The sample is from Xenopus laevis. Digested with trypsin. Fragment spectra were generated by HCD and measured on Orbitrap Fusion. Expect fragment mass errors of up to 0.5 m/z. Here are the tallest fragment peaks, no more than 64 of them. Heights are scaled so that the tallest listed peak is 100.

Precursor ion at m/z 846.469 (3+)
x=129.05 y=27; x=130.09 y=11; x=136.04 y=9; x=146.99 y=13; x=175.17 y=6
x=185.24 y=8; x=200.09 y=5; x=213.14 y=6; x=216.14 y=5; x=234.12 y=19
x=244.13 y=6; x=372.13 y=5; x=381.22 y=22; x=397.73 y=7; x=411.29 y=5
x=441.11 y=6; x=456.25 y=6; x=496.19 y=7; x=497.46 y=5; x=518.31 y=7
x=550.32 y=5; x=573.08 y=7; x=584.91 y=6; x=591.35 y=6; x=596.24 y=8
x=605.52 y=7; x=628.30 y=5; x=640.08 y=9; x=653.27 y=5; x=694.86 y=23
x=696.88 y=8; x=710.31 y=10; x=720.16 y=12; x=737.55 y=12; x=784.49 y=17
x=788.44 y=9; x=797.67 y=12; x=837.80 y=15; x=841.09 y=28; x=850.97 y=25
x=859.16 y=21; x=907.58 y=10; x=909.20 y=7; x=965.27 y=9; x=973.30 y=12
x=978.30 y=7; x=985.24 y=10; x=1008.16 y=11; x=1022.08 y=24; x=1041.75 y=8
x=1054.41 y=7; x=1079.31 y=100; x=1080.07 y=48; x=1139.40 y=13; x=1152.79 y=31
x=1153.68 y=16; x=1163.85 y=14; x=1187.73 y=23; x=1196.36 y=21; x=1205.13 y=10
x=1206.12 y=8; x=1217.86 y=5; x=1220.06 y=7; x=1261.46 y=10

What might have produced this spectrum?
VLKDLPRIEGRPGATLPPMDFSK
Probability: 99%
Close rivals: none

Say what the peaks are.
129.05 y1-H2O
146.99 y1
185.24 a2
213.14 b2
216.14 y2-H2O
234.12 y2
381.22 y3
411.29 y7 2+
456.25 b4
496.19 y4
518.31 y9 2+
605.52 b17 3+
694.86 y19 3+
737.55 y14 2+
859.16 b16 2+
907.58 b17 2+ or a8
985.24 y18 2+
1041.75 y19 2+
1079.31 b20 2+
1152.79 b21 2+
1196.36 b22 2+
1220.06 y22 2+

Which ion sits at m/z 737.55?
The m/z 737.55 peak is y14 2+, meaning the last 14 residues (GRPGATLPPMDFSK), charge 2+.

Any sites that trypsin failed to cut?
2 skipped, after K3 and R7.